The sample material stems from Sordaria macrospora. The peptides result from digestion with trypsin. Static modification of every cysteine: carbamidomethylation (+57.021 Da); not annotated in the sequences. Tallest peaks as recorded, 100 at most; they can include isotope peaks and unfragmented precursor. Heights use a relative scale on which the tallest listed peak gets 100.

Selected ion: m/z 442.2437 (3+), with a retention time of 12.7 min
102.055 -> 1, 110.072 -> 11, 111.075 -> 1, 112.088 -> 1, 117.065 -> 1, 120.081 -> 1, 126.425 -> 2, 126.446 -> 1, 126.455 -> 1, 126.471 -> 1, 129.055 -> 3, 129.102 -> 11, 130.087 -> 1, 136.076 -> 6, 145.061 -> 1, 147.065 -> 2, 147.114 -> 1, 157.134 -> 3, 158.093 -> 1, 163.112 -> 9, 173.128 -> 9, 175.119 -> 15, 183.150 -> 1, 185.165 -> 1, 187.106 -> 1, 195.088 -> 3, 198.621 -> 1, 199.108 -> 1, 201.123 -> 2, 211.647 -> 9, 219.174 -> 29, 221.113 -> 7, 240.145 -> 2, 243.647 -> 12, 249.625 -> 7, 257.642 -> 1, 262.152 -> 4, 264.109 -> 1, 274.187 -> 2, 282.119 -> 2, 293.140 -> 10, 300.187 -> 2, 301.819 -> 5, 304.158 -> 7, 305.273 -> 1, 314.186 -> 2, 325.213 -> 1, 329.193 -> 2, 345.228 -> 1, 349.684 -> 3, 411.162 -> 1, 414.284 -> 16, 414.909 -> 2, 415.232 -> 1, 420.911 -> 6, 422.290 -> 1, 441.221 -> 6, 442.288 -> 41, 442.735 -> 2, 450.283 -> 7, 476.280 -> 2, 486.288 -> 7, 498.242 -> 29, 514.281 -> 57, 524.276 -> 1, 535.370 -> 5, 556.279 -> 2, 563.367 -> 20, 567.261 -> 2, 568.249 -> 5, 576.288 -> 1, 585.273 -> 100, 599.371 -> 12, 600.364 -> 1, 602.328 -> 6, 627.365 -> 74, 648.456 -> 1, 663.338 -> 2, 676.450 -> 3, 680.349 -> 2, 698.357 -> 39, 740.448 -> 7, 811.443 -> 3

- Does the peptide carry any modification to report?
  Yes, record oxidation on M1.

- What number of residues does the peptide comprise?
  11 residues long.

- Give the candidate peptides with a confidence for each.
  #1 M[Oxidation]RPILLSGHER	99%

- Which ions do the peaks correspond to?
  imm(E) at 102.055; imm(H) at 110.072; imm(H) M+1 at 111.075; imm(R-NH3) at 112.088; internal SG-CO at 117.065; internal SG at 145.061; y1-NH3 at 158.093; internal LS-CO at 173.128; y1 at 175.119; internal GH at 195.088; internal LS at 201.123; y3^2 at 221.113; b2-CH4SO at 240.145; y4^2 at 249.625; b4^2 at 257.642; internal SGH-H2O at 264.109; internal SGH at 282.119; y5^2 at 293.140; y2 at 304.158; b5^2 at 314.186; y6^2 at 349.684; internal SGHE at 411.162; precursor-CH4SO^3 at 420.911; b4-CH4SO at 450.283; a4 at 486.288; y4 at 498.242; b4 at 514.281; b5-CH4SO at 563.367; y5-H2O at 567.261; y5-NH3 at 568.249; y5 at 585.273; a5 at 599.371; b5 at 627.365; b6-CH4SO at 676.450; y6-H2O at 680.349; y6 at 698.357; b6 at 740.448; y7 at 811.443